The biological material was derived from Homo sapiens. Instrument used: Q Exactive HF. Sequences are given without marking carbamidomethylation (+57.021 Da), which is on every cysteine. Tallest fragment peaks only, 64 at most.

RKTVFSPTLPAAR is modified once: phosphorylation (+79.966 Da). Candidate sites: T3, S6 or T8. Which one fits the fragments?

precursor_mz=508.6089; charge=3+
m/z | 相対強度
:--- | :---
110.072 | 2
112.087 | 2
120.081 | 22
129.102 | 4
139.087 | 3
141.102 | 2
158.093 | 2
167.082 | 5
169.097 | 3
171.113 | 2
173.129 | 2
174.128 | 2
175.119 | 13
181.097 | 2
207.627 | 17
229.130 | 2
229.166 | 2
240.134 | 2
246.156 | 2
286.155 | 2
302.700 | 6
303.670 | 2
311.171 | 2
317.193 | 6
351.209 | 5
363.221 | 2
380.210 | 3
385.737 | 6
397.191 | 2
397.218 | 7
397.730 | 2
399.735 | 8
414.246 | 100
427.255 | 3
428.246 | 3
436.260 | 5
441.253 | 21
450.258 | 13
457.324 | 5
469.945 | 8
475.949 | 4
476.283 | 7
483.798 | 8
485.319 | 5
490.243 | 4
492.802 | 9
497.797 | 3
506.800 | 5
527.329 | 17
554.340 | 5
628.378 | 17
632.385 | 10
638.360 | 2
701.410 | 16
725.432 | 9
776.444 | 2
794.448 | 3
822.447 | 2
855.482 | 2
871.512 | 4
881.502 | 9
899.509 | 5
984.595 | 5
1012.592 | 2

With the modification at S6, the peptide reads RKTVFS[Phospho]PTLPAAR. y7++ at 363.221, y6 at 628.378 and y7 at 725.432 can be explained by S6 but not by T8. ion(s): b4 at 485.319 and b5 at 632.385 | fits: S6 | does not fit: T3.

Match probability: 99%
Marked peaks:
175.119 y1
246.156 y2
317.193 y3
414.246 y4
207.627 y4++
527.329 y5
628.378 y6
725.432 y7
363.221 y7++
485.319 b4
632.385 b5
158.093 y1-NH3
229.130 y2-NH3
397.218 y4-NH3
794.448 y8-H3PO4
397.730 y8-H3PO4++
701.410 b6-H3PO4
351.209 b6-H3PO4++
399.735 b7-H3PO4++
899.509 b8-H3PO4
450.258 b8-H3PO4++
490.243 b8-H2O++
1012.592 b9-H3PO4
506.800 b9-H3PO4++
457.324 a4
475.949 parent-H3PO4+++
141.102 internal PA-CO
169.097 internal PA
240.134 internal PAA
476.283 internal KTVF
112.087 Imm-R-NH3
120.081 Imm-F